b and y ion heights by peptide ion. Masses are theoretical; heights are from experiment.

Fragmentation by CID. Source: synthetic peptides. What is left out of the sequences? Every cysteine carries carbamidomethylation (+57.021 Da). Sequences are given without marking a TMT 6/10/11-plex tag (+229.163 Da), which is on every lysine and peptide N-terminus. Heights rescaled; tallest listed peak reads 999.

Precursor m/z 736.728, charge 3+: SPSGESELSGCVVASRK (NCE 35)
317.202/150 <b1>
345.727/10 <y4++>
376.276/80 <y1>
395.261/20 <y5++>
444.795/20 <y6++>
501.287/30 <b3>
524.810/20 <y7++>
532.377/20 <y2>
553.321/50 <y8++>
558.308/20 <b4>
596.837/80 <y9++>
619.409/30 <y3>
653.379/230 <y10++>
687.351/120 <b5>
690.446/90 <y4>
717.900/30 <y11++>
761.416/120 <y12++>
774.383/30 <b6>
789.514/70 <y5>
825.938/30 <y13++>
854.448/60 <y14++>
888.583/50 <y6>
897.964/90 <y15++>
903.426/170 <b7>
916.954/90 <b16++>
946.491/999 <y16++>
1016.510/120 <b8>
1048.614/10 <y7>
1103.542/30 <b9>
1105.635/40 <y8>
1160.563/20 <b10>
1192.667/40 <y9>
1305.751/20 <y10>
1320.594/20 <b11>
1419.662/10 <b12>

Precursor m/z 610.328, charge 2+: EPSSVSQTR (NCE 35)
175.119/20 <y1>
276.167/20 <y2>
359.213/599 <b1>
404.225/10 <y3>
431.225/20 <y8++>
456.266/20 <b2>
491.257/50 <y4>
543.298/50 <b3>
590.326/40 <y5>
630.330/80 <b4>
677.358/30 <y6>
729.398/150 <b5>
764.390/30 <y7>
816.430/80 <b6>
861.442/999 <y8>
944.489/80 <b7>
1045.536/90 <b8>

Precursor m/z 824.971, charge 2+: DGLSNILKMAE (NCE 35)
345.197/210 <b1>
402.219/60 <b2>
515.303/180 <b3>
602.335/130 <b4>
624.365/70 <y9++>
650.405/999 <b8++>
652.876/50 <y10++>
707.396/280 <y4>
715.926/669 <b9++>
716.378/599 <b5>
751.444/749 <b10++>
829.462/100 <b6>
933.564/100 <y6>
942.546/140 <b7>
1047.607/70 <y7>
1134.639/250 <y8>
1247.723/40 <y9>
1304.745/240 <y10>

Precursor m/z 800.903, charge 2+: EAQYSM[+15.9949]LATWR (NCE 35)
359.213/824 <b1>
361.198/298 <y2>
430.250/491 <b2>
462.246/263 <y3>
522.253/53 <y8++>
533.283/245 <y4>
558.308/999 <b3>
586.282/35 <y9++>
646.367/298 <y5>
721.372/771 <b4>
793.403/403 <y6>
808.404/298 <b5>
880.435/386 <y7>
955.439/386 <b6>
1043.498/491 <y8>
1068.523/280 <b7>
1139.560/508 <b8>
1171.556/228 <y9>
1240.608/350 <b9>
1242.594/579 <y10>
1426.687/158 <b10>

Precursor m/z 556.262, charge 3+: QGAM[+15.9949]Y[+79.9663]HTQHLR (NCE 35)
175.119/130 <y1>
288.203/130 <y2>
327.688/50 <y5++>
358.229/80 <b1>
396.217/100 <y6++>
415.250/50 <b2>
425.262/240 <y3>
486.287/140 <b3>
507.209/210 <b6++>
517.732/999 <y7++>
591.250/30 <y8++>
621.762/110 <b8++>
626.768/20 <y9++>
633.323/130 <b4>
654.368/420 <y5>
655.279/260 <y10++>
690.292/230 <b9++>
746.834/160 <b10++>
791.427/60 <y6>
876.352/90 <b5>
1013.411/20 <b6>
1034.457/20 <y7>